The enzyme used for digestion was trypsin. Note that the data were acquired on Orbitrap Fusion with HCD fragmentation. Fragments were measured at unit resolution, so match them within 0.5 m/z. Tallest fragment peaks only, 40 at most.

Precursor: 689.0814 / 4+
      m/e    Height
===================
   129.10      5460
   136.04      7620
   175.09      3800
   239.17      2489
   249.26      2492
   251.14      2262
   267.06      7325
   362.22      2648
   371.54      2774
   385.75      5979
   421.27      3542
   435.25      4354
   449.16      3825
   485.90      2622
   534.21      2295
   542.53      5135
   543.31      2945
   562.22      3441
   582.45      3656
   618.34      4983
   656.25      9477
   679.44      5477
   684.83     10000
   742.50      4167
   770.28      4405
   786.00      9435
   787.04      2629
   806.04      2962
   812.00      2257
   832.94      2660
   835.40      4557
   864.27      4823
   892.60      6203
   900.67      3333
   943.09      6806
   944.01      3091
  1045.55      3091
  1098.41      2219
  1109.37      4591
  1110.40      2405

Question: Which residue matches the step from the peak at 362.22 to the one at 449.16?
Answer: The difference is 86.94, which corresponds to serine (S), residue mass 87.03.

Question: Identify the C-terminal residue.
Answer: K, lysine.

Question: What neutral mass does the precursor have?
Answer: The value is 2752.296 Da, the product of (m/z − 1.00728) and 4.

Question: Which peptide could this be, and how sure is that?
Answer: YSAHSSHVTNVSFTHNDGHLISTGGK
ID confidence: 99%

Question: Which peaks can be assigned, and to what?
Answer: 129.10 = y1-H2O; 136.04 = Imm-Y; 251.14 = b2; 362.22 = y4; 385.75 = b7(2+); 435.25 = b8(2+) or y9(2+); 449.16 = y5; 485.90 = b9(2+); 562.22 = y6; 618.34 = y12(2+); 684.83 = precursor-H2O(4+); 742.50 = y14(2+); 770.28 = b7; 786.00 = y15(2+); 835.40 = y16(2+); 864.27 = y25(3+); 892.60 = y17(2+); 943.09 = y18(2+) or b17(2+); 1098.41 = y11

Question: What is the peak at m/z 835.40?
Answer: It is y16(2+) at m/z 835.40: the last 16 residues (VSFTHNDGHLISTGGK), charge 2+.

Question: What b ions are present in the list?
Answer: b2, b7 and b9.